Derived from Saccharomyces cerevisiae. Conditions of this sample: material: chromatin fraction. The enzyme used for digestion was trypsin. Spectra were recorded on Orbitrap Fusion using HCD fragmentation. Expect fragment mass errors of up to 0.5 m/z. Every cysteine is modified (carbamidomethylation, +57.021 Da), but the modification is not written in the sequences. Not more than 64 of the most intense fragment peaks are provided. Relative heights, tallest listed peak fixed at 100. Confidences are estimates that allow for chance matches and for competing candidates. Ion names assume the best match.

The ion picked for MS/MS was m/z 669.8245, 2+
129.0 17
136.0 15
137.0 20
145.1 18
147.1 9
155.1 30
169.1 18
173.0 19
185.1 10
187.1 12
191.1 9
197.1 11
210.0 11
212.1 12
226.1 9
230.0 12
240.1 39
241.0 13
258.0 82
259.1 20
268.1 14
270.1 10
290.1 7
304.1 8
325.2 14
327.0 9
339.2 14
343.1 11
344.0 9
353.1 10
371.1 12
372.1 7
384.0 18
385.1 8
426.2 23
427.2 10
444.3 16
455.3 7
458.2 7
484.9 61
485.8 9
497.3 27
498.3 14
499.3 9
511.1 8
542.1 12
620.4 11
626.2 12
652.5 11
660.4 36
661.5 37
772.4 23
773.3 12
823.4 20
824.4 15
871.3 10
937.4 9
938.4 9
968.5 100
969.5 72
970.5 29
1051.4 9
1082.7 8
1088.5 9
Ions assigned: [(155.1, "y1"), (268.1, "y2"), (339.2, "y3"), (426.2, "y4"), (497.3, "y5"), (660.4, "y6"), (823.4, "y7"), (937.4, "y8"), (1051.4, "y9"), (173.0, "b2"), (137.0, "y1-H2O"), (270.1, "b3-H2O"), (145.1, "a2"), (136.0, "Y immonium")]
Proposed sequence: ATDNNYYASALK[Label:13C(6)15N(2)] (firm)
Mods: a heavy SILAC label on K12 | Matched intensity: 23% | Backbone bonds with an ion: 10 of 11 | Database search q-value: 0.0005 | Protein match: Transcription elongation factor SPT6 (SPT6, P23615) | Location: 938-949 | Species: Saccharomyces cerevisiae